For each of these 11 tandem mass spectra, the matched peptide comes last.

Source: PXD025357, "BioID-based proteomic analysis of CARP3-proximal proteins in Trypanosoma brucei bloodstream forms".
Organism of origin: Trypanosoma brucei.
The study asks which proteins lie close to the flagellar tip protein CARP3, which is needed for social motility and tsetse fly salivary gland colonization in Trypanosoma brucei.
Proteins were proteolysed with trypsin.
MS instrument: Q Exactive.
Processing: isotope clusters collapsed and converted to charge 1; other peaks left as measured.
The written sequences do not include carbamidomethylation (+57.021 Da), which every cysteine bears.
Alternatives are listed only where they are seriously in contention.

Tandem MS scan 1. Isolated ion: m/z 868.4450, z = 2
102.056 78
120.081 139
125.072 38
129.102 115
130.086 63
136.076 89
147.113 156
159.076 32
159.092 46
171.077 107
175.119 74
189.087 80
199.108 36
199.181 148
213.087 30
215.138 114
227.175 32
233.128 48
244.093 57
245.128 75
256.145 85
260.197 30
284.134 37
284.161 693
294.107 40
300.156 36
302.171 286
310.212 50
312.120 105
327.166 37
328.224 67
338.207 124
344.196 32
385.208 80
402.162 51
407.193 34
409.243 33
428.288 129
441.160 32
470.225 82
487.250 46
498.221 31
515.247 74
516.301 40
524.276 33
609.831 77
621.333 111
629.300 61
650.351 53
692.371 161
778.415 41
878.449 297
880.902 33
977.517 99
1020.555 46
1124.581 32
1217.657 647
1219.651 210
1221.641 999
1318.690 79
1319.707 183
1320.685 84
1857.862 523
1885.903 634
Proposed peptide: ASENLPFVWAPVYSR
Estimated confidence: 0.99
Annotation:
102.056: immonium E
120.081: immonium F
136.076: immonium Y
159.076: b2
159.092: immonium W
175.119: y1
245.128: y2-NH3
344.196: internal PFV
402.162: b4
487.250: a5
498.221: b5-NH3
515.247: b5
524.276: y4
621.333: y5
692.371: y6
878.449: y7
977.517: y8
1124.581: y9
1221.641: y10

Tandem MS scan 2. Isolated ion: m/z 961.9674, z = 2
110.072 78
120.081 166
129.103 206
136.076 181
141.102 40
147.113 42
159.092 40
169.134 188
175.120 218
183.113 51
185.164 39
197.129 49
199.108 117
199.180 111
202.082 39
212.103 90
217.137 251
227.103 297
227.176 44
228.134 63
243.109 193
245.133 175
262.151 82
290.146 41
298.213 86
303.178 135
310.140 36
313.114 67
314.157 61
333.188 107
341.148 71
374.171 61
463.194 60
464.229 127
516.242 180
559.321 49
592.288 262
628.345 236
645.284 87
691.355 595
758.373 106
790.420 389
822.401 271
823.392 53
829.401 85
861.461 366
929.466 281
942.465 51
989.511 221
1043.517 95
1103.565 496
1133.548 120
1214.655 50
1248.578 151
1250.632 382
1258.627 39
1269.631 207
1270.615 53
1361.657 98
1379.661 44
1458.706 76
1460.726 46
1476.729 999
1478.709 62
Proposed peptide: NQGYVLDGFPETVEQAR
Estimated confidence: 0.90
Annotation:
120.081: immonium F
136.076: immonium Y
175.120: y1
243.109: b2
463.194: b4
929.466: y8
1133.548: y10
1248.578: y11
1361.657: y12
1460.726: y13

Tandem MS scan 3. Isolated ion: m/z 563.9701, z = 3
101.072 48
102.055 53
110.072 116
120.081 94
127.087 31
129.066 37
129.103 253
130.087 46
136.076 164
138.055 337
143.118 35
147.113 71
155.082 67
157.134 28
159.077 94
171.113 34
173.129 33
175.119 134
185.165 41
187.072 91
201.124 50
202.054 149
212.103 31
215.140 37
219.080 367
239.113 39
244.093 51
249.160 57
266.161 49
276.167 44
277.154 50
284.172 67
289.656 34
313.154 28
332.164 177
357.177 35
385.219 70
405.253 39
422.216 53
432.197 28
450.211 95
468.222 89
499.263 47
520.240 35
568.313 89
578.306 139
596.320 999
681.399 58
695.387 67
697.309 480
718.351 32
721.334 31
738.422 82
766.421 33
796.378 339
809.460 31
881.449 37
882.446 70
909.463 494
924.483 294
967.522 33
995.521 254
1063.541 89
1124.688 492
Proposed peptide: KYLYLGADAVPNTHK
Estimated confidence: 0.99
Annotation:
110.072: immonium H
129.103: y1-H2O
130.087: y1-NH3
136.076: immonium Y
147.113: y1
244.093: internal GAD
266.161: y2-H2O
284.172: y2
289.656: y5-H2O++
313.154: internal PNT
357.177: internal LGAD
385.219: y3
405.253: b3
450.211: internal PNTH
499.263: y4
568.313: b4
578.306: y5-H2O
596.320: y5
681.399: b5
695.387: y6
738.422: b6
766.421: y7
809.460: b7
881.449: y8
924.483: b8
967.522: a9
995.521: b9

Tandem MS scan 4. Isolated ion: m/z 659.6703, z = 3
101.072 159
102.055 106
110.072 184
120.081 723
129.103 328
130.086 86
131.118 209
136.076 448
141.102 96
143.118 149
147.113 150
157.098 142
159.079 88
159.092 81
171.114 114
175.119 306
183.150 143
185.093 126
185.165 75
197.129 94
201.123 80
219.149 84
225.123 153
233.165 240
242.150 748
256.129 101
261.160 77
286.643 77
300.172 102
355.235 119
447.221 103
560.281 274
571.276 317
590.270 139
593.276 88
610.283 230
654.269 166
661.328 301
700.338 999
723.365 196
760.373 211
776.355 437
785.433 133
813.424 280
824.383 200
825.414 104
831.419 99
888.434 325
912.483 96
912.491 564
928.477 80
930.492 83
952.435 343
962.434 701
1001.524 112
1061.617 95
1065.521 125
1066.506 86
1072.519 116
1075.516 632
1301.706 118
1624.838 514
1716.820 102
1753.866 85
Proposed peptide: FLYHHLTNDLLYNGEK
Estimated confidence: 0.90
Annotation:
102.055: immonium E
110.072: immonium H
120.081: immonium F
129.103: y1-H2O
130.086: y1-NH3
136.076: immonium Y
147.113: y1
233.165: a2
261.160: b2
447.221: y4
571.276: b9++
610.283: y5
723.365: y6
1065.521: y9
1716.820: y14

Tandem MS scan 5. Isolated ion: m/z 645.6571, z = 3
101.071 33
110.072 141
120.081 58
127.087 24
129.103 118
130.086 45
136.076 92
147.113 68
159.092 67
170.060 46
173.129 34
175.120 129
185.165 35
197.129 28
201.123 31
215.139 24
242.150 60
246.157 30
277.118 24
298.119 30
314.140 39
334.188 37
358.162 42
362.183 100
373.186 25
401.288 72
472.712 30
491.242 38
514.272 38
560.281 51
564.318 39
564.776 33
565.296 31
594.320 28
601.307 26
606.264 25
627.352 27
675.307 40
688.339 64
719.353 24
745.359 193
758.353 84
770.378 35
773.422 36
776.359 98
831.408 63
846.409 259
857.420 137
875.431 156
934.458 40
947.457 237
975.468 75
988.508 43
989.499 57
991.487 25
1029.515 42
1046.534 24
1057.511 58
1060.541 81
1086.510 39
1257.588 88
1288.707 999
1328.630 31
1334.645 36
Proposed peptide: (pyro)-QLHPTDTVITTGSSHTTR
Estimated confidence: 0.99
Annotation:
101.071: immonium Q
110.072: immonium H
173.129: internal TV-CO
175.120: y1
197.129: a2
201.123: internal TV
215.139: internal IT
334.188: a3
362.183: b3
373.186: y7++
514.272: y4
560.281: b5
601.307: y5
675.307: b6
688.339: y6
745.359: y7
758.353: b7-H2O
776.359: b7
846.409: y8
857.420: b8-H2O
875.431: b8
947.457: y9
988.508: b9
1060.541: y10

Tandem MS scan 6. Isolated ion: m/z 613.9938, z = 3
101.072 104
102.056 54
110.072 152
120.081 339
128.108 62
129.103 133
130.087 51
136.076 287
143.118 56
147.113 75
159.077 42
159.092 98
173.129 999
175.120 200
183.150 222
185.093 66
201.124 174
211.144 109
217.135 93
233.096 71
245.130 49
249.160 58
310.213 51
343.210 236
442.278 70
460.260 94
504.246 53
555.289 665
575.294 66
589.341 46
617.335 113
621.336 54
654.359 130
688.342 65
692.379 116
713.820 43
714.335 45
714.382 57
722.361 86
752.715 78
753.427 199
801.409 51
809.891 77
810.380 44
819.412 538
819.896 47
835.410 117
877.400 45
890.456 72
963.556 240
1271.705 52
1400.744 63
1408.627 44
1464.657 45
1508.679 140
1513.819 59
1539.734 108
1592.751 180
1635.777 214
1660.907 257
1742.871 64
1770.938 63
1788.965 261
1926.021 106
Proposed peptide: EMPFTSALPIVVPDAPR
Estimated confidence: 0.90
Annotation:
102.056: a1
120.081: immonium F
175.120: y1
233.096: a2
310.213: internal PIV
343.210: y3
504.246: internal PFTSA
555.289: y5
617.335: internal PFTSAL
654.359: y6
753.427: y7
963.556: y9

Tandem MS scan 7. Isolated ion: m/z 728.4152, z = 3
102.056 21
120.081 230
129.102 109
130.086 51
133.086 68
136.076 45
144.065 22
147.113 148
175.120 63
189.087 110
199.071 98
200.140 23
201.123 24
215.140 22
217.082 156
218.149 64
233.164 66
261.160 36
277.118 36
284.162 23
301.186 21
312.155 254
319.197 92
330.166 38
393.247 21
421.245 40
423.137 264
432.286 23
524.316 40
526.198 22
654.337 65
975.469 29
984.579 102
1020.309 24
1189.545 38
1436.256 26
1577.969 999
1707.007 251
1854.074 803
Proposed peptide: DTIFEPLVERPLLEVLTAK
Estimated confidence: 0.90
Annotation:
102.056: immonium E
120.081: immonium F
129.102: y1-H2O
130.086: y1-NH3
147.113: y1
189.087: a2
199.071: b2-H2O
200.140: y2-H2O
201.123: y2-NH3
215.140: internal TI
217.082: b2
218.149: y2
233.164: internal IF-CO
261.160: internal IF
277.118: internal FE
301.186: y3-H2O
312.155: b3-H2O
319.197: y3
330.166: b3
432.286: y4
1577.969: y14
1707.007: y15
1854.074: y16

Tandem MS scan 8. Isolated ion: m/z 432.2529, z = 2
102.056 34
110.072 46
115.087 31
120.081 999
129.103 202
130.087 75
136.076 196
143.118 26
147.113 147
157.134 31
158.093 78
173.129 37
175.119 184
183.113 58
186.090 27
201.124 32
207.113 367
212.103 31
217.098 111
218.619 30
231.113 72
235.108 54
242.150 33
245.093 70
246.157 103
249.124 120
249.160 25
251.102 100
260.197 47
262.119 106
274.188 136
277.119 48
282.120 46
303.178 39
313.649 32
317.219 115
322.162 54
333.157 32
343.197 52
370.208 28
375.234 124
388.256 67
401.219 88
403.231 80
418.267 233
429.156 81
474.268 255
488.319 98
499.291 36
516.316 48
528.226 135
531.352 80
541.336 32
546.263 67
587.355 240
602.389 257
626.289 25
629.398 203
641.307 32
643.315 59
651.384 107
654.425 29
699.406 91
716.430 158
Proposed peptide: FNAITGLK
Estimated confidence: 0.99
Annotation:
120.081: immonium F
129.103: y1-H2O
130.087: y1-NH3
147.113: y1
201.124: y4-NH3++
245.093: b2-NH3
260.197: y2
262.119: b2
317.219: y3
333.157: b3
343.197: internal AITG
418.267: y4
531.352: y5
602.389: y6
699.406: y7-NH3
716.430: y7

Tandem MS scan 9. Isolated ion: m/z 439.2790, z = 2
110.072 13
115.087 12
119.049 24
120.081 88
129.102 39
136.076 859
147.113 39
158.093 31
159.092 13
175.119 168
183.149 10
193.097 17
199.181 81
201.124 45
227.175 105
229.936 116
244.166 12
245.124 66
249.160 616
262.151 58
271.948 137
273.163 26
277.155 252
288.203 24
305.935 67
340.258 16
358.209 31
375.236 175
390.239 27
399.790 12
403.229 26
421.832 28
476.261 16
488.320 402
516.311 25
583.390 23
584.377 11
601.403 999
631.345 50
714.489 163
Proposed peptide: YLLLISR
Estimated confidence: 0.99
Annotation:
136.076: immonium Y
158.093: y1-NH3
175.119: y1
199.181: internal LL-CO
201.124: internal IS
227.175: internal LL
245.124: y2-NH3
249.160: a2
262.151: y2
277.155: b2
340.258: internal LLL
358.209: y3-NH3
375.236: y3
390.239: b3
488.320: y4
583.390: y5-H2O
584.377: y5-NH3
601.403: y5
714.489: y6

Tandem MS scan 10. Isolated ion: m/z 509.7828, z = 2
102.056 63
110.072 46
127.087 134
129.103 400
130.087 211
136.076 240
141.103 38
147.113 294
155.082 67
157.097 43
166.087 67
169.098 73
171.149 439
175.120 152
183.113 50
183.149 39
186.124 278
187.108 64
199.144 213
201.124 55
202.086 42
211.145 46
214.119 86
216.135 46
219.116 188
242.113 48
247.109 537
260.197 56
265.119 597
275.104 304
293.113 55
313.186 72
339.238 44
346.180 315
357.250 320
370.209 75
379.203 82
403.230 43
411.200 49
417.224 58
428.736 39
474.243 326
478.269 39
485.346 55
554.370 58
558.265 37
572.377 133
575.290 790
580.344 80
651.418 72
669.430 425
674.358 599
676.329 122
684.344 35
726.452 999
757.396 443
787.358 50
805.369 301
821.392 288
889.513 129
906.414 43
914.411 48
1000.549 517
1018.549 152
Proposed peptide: EYGPSKPLK
Estimated confidence: 0.99
Annotation:
102.056: a1
129.103: y1-H2O
130.087: y1-NH3
136.076: immonium Y
147.113: y1
242.113: internal GPS
260.197: y2
265.119: a2
275.104: b2-H2O
293.113: b2
313.186: internal PSK
339.238: y3-H2O
357.250: y3
370.209: internal GPSK
485.346: y4
554.370: y5-H2O
572.377: y5
651.418: y6-H2O
669.430: y6
726.452: y7
889.513: y8

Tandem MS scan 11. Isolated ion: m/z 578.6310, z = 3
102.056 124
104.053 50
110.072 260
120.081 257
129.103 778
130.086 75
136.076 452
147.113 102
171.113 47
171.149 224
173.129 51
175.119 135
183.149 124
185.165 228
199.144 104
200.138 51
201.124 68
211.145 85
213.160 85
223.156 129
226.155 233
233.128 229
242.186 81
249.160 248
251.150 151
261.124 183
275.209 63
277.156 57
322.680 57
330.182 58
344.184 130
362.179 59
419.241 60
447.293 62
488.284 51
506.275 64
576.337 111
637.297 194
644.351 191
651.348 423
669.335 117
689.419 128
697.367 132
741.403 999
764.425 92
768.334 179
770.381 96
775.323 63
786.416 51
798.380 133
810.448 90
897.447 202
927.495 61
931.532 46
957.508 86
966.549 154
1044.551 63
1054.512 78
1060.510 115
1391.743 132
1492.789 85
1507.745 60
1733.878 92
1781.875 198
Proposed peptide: HLEAGEMPKPPQPFR
Estimated confidence: 0.99
Annotation:
102.056: immonium E
104.053: immonium M
110.072: immonium H
120.081: immonium F
175.119: y1
223.156: a2
251.150: b2
322.680: y5++
362.179: b3-H2O
419.241: y3
637.297: b6
644.351: y5
669.335: y12-NH3++
741.403: y6
768.334: b7
966.549: y8
1733.878: precursor